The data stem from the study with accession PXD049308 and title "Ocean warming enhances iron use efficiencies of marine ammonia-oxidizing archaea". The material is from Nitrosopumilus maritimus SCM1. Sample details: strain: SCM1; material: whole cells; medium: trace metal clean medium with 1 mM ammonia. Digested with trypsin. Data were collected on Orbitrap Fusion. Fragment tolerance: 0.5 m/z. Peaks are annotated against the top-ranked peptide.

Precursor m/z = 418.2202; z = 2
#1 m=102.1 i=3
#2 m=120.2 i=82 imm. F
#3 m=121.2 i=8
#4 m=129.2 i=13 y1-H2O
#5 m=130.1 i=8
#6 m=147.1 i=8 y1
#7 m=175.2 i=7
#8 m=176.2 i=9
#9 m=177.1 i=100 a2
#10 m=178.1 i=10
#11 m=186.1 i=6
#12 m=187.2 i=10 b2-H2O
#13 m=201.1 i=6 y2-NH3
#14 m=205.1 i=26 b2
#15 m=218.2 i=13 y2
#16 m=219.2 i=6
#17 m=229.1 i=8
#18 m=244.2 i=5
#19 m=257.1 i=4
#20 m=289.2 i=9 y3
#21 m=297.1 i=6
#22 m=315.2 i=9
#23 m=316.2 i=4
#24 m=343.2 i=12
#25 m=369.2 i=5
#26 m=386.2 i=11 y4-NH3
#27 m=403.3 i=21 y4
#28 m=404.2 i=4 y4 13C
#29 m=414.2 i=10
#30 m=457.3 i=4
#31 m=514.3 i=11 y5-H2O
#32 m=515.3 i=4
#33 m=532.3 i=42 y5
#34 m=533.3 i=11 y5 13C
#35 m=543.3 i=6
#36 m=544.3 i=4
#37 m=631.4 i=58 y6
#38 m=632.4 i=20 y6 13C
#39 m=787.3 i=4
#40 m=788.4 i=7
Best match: GFVENAAK
Confidence in the match: 0.99
Close rivals: nothing close
Modifications: none
Precursor error: +2.7 ppm
Intensity explained: 75%
Backbone bonds with an ion: 6 of 7
Source protein: Short-chain dehydrogenase/reductase SDR (Nmar_1786, A9A3Y2)
Location: 202-209
Taxon: Nitrosopumilus maritimus
Neutral mass: 834.426 Da